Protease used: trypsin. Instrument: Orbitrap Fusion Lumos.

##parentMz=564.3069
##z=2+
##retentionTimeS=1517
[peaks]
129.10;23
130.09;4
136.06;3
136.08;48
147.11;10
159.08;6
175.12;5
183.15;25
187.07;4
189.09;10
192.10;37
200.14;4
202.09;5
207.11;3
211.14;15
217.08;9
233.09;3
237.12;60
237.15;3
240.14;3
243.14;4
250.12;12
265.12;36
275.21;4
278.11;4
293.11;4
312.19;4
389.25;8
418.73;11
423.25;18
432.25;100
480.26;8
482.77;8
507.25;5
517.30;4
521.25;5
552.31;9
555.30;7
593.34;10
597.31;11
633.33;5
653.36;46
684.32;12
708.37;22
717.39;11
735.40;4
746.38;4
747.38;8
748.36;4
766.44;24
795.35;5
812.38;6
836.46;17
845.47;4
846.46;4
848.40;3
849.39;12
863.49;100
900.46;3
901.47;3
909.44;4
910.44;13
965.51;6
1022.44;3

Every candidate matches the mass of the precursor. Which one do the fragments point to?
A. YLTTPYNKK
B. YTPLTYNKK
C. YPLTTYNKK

Answer B: YTPLTYNKK. Per candidate, the matched b and y ions number 5 for A, 10 for B and 6 for C.

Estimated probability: 99%
Peak annotations: 863.49 (y7), 432.25 (y7^2), 237.12 (a2), 136.08 (Y immonium), 653.36 (y5), 265.12 (b2), 183.15 (int. PL-28), 766.44 (y6), 129.10 (y1-18), 423.25 (y7-18^2), 211.14 (int. PL), 250.12 (int. YN-28), 717.39 (int. PLTYNK), 147.11 (y1), 552.31 (y4), 482.77 (y8^2), 389.25 (y3), 555.30 (p-18^2), 507.25 (int. TYNK), 130.09 (y1-17), 312.19 (int. TPL), 275.21 (y2), 243.14 (int. NK), 278.11 (int. YN)